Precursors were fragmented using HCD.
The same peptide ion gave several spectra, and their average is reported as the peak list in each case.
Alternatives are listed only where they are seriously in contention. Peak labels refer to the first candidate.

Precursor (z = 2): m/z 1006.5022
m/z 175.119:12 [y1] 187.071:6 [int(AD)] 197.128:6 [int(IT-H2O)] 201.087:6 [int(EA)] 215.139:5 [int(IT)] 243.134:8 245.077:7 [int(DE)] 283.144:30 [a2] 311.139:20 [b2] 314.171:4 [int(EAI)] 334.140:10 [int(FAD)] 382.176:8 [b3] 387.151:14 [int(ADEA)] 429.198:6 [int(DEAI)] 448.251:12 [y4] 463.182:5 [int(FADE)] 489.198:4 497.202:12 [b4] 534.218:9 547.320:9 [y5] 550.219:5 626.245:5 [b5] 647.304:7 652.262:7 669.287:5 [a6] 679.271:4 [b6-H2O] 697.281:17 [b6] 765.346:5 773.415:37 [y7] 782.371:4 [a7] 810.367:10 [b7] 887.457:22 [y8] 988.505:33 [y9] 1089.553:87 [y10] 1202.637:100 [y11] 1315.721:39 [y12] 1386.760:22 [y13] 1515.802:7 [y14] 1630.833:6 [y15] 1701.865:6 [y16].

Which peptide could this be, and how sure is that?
{"YFADEAIITTNPEVSSVR": "99%"}

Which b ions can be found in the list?
b2, b3, b4, b5, b6 and b7.

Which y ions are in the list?
y1, y4, y5, y7, y8, y9, y10, y11, y12, y13, y14, y15 and y16.